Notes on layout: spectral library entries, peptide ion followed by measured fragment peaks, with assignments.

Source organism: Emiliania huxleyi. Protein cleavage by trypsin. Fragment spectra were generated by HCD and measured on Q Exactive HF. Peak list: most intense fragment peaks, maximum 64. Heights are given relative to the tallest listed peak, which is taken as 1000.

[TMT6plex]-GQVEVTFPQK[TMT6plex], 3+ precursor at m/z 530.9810
102.055	87 (imm. E)
103.055	66
110.072	78
115.087	69
120.081	1000 (imm. F)
166.086	36
173.150	52
175.119	57
176.160	49
183.113	132 (int(VT-H2O))
186.153	67
188.160	61
198.124	32 (int(PQ-CO))
201.124	52 (int(VT))
211.108	85
221.129	31
226.119	73 (int(PQ))
229.167	35
230.170	799 (intact tag)
235.152	32
243.666	42
244.158	40 (y2-NH3²⁺)
247.197	77
248.181	212
287.192	80 (b1)
288.203	32
292.684	105 (y3-NH3²⁺)
294.145	59
301.197	329 (y3²⁺)
304.720	198
313.244	24
315.260	54
329.239	35
343.255	119
345.197	36
353.229	38
359.249	32 (y1-NH3)
362.234	27
375.272	31
376.276	641 (y1)
381.740	27
386.261	24
387.255	50 (a2)
390.745	29
415.250	379 (b2)
422.243	25
471.314	28
486.324	130 (a3)
487.308	162 (y2-NH3)
489.360	28
504.335	270 (y2)
505.319	29
514.319	316 (b3)
515.841	23
541.356	30
546.383	25
582.382	25
601.387	373 (y3)
615.367	69 (a4)
643.362	432 (b4)
742.429	67 (b5)
825.468	111 (b6-H2O)
843.474	30 (b6)
1411.429	28
ID confidence: almost certain

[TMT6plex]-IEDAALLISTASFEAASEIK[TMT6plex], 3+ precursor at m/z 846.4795
120.081	222 (imm. F)
136.076	36
155.082	39 (int(TA-H2O))
159.077	24 (int(AS))
171.077	48 (int(ST-H2O))
173.092	26 (int(TA))
175.119	24
183.149	30
186.087	35
186.153	25
188.160	23
189.087	31 (int(ST))
199.071	27 (int(SE-H2O))
199.181	52 (int(LL-CO))
201.087	29 (int(EA))
201.124	25 (int(IS))
207.113	96 (int(SF-CO))
211.144	20
217.082	21 (int(SE))
217.097	30 (int(SF-H2O))
227.176	24 (int(LL))
230.170	324 (intact tag)
235.108	44 (int(SF))
242.114	45
248.181	52
254.150	21
263.139	20
266.150	36
277.118	52 (int(FE))
285.145	26
296.197	49
315.260	25 (a1)
331.255	27
333.123	35
343.254	24 (b1)
348.156	25 (int(FEA))
351.203	23
359.249	25 (y1-NH3)
365.203	21
375.272	31
376.276	1000 (y1)
421.745	148
432.180	37
472.297	39 (b2)
478.287	148
489.360	520 (y2)
490.320	32
534.828	57
560.397	27
578.846	24
587.324	86 (b3)
591.367	35
600.391	34 (y3-H2O)
618.402	104 (y3)
658.361	96 (b4)
662.403	21
705.434	104 (y4)
729.398	252 (b5)
776.472	41 (y5)
842.482	499 (b6)
955.566	304 (b7)
976.550	20 (y7)
985.612	20
1068.648	31 (b8)
ID confidence: almost certain

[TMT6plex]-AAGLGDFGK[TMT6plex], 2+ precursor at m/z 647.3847
100.104	14
110.072	31
115.087	24
116.071	21
120.081	54 (imm. F)
133.043	15
136.076	37
143.118	20
155.082	22
158.093	58
173.150	69
175.119	155
175.157	19
176.160	56
179.049	47
186.153	93
187.108	43
188.160	84
198.076	22
226.119	15
229.167	38
229.186	18
230.170	1000 (intact tag)
247.197	21
248.181	131
255.098	16
273.213	115 (a1)
301.208	182 (b1)
301.244	134
313.244	15
315.260	34
319.173	17
329.239	50
331.218	31
343.255	41
344.249	39 (a2)
372.245	85 (b2)
376.276	158 (y1)
400.276	23
401.271	14 (a3)
414.292	19
429.266	129 (b3)
430.740	17
433.297	72 (y2)
445.306	19
489.360	21
500.304	18
514.355	38 (a4)
529.319	24
542.350	48 (b4)
580.366	160 (y3)
599.371	21 (b5)
602.445	15
603.407	15
615.856	20
630.367	30
714.399	83 (b6)
752.415	31 (y5)
922.520	27 (y7)
965.506	24
993.558	22 (y8)
1136.625	14
1137.638	16
1138.637	20
ID confidence: almost certain